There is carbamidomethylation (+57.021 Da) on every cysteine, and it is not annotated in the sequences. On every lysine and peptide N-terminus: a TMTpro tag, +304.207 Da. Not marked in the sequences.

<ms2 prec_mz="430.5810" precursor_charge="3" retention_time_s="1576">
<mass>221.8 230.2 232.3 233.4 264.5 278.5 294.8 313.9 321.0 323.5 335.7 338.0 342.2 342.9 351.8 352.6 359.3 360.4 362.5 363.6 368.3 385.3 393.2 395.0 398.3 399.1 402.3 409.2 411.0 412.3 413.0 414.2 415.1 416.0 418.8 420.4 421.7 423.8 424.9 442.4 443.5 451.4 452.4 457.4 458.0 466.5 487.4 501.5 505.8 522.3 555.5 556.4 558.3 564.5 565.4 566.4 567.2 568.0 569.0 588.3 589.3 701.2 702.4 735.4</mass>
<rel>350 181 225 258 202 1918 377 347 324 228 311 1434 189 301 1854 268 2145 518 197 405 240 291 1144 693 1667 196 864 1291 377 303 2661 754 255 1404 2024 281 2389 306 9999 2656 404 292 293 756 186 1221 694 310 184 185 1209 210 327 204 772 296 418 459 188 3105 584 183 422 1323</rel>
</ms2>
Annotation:
mz,ion
359.3,y3 +PSR
487.4,y4 +Q
588.3,y5 +T
294.8,y5 2+
735.4,y6 +F
368.3,y6 2+
442.4,b1 +H
555.5,b2 +L
278.5,b2 2+
702.4,b3 +F
351.8,b3 2+
402.3,b4 2+ +T
466.5,b5 2+ +Q
416.0,y7-H2O 2+
360.4,y3 isotope
443.5,b1 isotope
556.4,b2 isotope
589.3,y5 isotope
Best candidate: HLFTQPSR (prob. 0.98)
Mods: only the fixed ones; Chemical formula: C52[13C]7H93N15[15N]2O15; Calculated mass: 1288.7213 Da; Intensity explained: 38%; Bond coverage: 5 of 7; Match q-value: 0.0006; Precursor neutral mass: 1288.721 Da; Order not shown by the fragments: P6-R8

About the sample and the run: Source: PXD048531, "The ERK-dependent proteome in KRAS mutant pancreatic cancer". In terms of species, the sample is from Homo sapiens. The peptides come from proteins digested with trypsin. Data were collected with CID fragmentation on Orbitrap Fusion Lumos. Fragment masses are of low resolution, good to about 0.5 m/z.